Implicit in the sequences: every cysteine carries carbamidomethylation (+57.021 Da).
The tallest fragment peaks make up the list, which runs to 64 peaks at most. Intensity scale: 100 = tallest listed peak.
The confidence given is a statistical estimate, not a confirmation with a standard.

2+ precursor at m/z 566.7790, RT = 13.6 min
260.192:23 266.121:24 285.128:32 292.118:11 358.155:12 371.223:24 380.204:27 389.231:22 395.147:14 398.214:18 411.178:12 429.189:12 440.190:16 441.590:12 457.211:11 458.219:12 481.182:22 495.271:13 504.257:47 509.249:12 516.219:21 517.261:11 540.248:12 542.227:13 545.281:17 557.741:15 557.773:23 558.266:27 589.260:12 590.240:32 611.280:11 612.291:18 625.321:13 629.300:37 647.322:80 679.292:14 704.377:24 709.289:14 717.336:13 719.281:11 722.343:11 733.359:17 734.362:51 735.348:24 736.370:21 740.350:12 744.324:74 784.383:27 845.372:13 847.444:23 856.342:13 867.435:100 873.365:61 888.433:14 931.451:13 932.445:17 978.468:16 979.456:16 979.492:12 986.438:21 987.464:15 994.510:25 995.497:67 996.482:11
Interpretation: HQYSIDELK
Certainty: 0.99
Could also be: none found
Mods: none | Calculated mass: 1131.5560 Da | Precursor error: -11.1 ppm | Matched intensity: 47% | Measured neutral mass: 1131.543 Da
Fragment assignments: 260.192: y2+, 266.121: b2+, 358.155: internal IDE, 371.223: y3-H2O+, 389.231: y3+, 411.178: b3-H2O+, 429.189: b3+, 504.257: y4+, 516.219: b4+, 557.773: prec-H2O++, 558.266: prec-NH3++, 611.280: b5-H2O+, 629.300: b5+, 704.377: y6+, 744.324: b6+, 845.372: a7+, 856.342: b7-NH3+, 867.435: y7+, 873.365: b7+, 978.468: y8-NH3+, 986.438: b8+, 995.497: y8+

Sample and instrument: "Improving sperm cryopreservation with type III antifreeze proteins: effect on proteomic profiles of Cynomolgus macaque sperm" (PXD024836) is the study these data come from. The peptides result from digestion with trypsin. Source instrument: timsTOF Pro.